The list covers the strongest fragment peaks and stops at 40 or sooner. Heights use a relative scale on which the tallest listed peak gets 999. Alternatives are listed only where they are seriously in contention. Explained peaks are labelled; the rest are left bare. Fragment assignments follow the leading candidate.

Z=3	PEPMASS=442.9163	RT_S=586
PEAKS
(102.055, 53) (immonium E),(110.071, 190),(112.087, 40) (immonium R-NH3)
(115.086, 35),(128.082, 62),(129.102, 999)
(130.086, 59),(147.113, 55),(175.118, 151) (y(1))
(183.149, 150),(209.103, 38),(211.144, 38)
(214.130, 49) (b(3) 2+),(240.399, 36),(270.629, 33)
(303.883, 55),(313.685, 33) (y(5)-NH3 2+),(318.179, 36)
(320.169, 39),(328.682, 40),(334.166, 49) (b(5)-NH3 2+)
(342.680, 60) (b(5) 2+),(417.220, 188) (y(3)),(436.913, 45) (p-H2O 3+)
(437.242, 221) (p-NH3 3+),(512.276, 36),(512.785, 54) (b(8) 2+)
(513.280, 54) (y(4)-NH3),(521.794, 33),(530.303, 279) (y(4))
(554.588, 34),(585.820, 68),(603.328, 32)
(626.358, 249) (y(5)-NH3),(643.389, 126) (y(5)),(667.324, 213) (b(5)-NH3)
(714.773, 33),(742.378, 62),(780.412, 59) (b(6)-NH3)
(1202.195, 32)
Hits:
#1 NRRQELLNQR: firm
Mods: none
Monoisotopic mass: 1325.7276 Da
Error: -0.4 ppm
Matched intensity: 47%
Cleavages seen: 6 of 9
Organism: Homo sapiens
Precursor neutral mass: 1325.727 Da

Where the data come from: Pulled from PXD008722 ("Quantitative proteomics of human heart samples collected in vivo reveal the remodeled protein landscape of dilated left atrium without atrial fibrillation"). Origin (species): Homo sapiens. Sample details: material: right atrium biopsy; clinical group: mitral valve regurgitation; fraction: 2. Proteins were cut into peptides with trypsin. The peptide ions were fragmented by HCD; the mass spectrometer was Q Exactive.